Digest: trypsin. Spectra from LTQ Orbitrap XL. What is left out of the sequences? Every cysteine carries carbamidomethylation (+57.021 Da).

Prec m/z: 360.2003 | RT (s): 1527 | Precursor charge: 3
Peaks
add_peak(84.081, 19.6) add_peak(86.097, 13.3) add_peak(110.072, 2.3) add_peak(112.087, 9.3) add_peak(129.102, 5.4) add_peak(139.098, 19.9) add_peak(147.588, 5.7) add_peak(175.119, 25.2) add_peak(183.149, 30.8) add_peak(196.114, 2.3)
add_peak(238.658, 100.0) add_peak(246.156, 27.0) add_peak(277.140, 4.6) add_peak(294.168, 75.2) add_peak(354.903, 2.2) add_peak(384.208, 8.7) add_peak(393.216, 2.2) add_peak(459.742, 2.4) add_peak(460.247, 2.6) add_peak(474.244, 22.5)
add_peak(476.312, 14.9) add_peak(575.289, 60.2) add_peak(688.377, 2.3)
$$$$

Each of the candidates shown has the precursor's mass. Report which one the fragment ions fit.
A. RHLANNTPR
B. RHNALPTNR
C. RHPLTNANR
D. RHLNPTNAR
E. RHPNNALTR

C, peptide RHPLTNANR. In terms of matched b and y ions, the counts are 4 for A, 4 for B, 8 for C, 5 for D and 6 for E.

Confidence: 99%
Matched peaks: 175.119 is y1; 474.244 is y4; 575.289 is y5; 688.377 is y6; 393.216 is y7++; 294.168 is b2; 147.588 is b2++; 196.114 is b3++; 384.208 is y7-H2O++; 277.140 is b2-NH3; 86.097 is immonium L/I; 110.072 is immonium H; 112.087 is immonium R-NH3